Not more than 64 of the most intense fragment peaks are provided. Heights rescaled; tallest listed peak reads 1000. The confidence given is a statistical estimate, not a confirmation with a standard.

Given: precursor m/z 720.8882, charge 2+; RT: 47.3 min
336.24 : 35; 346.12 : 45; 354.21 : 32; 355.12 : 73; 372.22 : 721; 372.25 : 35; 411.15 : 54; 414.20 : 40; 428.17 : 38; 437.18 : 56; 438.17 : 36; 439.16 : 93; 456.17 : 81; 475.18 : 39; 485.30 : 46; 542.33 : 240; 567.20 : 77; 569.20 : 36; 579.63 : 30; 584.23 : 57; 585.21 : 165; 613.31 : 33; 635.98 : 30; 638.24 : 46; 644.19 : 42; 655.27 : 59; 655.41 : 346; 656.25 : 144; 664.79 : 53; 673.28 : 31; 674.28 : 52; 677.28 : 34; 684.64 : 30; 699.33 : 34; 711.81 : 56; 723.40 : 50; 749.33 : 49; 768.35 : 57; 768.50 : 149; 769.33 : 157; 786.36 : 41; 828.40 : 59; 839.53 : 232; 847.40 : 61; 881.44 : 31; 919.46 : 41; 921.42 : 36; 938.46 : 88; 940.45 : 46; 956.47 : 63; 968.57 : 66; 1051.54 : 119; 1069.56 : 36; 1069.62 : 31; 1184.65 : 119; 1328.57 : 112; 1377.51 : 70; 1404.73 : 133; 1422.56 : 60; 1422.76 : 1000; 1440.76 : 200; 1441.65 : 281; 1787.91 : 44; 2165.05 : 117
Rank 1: QQDTEAIIGIPQK
Match probability: 99%
Molecular formula: C62H105N17O22
Mass error: -0.1 ppm
Backbone bonds with an ion: 9 of 12
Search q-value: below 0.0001
Residues the ladder does not order: P11-K13
Marked peaks:
| m/z | ion |
|---|---|
| 372.22 | y3 |
| 655.41 | y6 |
| 542.33 | y5 |
| 839.53 | y8 |
| 585.21 | b5-NH3 |
| 769.33 | b7-NH3 |
| 768.50 | y7 |
| 656.25 | b6-NH3 |
| 1051.54 | b10-H2O |
| 1184.65 | y11 |
| 938.46 | b9-H2O |
| 456.17 | b4-NH3 |
| 355.12 | b3-NH3 |
| 968.57 | y9 |
| 956.47 | b9 |
| 655.27 | b6-H2O |
| 584.23 | b5-H2O |
| 768.35 | b7-H2O |
| 485.30 | y4 |
| 346.12 | DTE internal |
| 786.36 | b7 |
| 1069.56 | b10 |
| 1069.62 | y10 |
| 673.28 | b6 |
| 881.44 | b8-H2O |

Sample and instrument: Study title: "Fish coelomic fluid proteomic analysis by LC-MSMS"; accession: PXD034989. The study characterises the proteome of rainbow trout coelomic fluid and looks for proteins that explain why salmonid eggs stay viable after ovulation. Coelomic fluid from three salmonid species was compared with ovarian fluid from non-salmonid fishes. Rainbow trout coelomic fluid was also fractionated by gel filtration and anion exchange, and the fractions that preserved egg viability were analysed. The proteins were cleaved with trypsin. The instrument used was timsTOF Pro.